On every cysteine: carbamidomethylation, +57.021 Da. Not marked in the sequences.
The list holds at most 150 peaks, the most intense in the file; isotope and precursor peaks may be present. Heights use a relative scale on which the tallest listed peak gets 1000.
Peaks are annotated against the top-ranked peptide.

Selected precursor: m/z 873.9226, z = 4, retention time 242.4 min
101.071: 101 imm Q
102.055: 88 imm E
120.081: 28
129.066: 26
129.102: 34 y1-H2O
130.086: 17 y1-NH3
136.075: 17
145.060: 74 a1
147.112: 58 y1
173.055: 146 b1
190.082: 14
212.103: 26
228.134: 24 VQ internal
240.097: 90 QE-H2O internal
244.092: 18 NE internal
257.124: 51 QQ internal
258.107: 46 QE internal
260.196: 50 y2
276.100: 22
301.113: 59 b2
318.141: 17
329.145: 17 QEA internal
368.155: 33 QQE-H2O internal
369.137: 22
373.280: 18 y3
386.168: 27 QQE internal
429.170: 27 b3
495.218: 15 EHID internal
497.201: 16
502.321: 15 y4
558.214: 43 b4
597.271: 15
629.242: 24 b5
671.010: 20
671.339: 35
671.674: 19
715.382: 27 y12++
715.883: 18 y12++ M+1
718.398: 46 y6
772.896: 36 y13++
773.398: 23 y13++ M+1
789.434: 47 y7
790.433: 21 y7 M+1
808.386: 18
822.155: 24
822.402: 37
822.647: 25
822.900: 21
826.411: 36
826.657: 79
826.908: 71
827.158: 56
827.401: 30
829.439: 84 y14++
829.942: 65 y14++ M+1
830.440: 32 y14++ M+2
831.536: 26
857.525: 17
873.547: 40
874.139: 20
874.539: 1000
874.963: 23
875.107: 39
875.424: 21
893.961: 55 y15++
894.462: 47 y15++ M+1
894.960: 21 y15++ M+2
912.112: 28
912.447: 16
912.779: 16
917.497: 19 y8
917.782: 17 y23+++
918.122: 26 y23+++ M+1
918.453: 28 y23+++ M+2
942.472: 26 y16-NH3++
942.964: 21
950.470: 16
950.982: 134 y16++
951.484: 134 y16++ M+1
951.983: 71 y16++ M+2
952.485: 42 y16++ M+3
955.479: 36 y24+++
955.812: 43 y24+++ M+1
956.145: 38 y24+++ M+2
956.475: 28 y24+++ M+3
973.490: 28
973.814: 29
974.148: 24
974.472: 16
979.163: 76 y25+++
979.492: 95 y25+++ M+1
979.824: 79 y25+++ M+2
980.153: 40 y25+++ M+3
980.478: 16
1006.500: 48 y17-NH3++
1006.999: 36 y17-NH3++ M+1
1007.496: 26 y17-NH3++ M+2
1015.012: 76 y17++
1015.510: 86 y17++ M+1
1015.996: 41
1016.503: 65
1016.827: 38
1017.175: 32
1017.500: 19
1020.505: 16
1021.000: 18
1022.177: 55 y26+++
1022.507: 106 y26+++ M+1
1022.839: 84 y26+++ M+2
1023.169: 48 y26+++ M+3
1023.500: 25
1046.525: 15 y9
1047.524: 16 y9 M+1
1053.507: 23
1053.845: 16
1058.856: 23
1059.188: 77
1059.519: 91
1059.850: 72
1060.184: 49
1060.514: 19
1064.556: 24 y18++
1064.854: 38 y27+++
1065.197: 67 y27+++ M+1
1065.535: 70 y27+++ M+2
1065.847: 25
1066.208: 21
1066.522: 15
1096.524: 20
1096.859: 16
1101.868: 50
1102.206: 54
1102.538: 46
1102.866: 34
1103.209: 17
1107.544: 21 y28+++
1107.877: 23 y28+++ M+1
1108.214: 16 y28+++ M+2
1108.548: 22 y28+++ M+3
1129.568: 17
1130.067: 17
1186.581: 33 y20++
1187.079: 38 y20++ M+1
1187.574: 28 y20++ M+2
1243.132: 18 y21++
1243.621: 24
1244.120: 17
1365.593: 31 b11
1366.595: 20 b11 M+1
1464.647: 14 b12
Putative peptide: [Carbamyl]-EQQEAIEHIDEVQNEIDRLNEQASEEILK (99%)
PTMs: carbamylation on the N-terminus; Elemental formula: C145H234N42O58; Calculated mass: 3491.6652 Da; Share of listed intensity explained: 54%; Species: Homo sapiens; Precursor neutral mass: 3491.661 Da

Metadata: The sample was sourced from Homo sapiens. Sample conditions: material: cell line; strain: 59M. Peptides were produced with trypsin as the protease. Precursors were fragmented using HCD.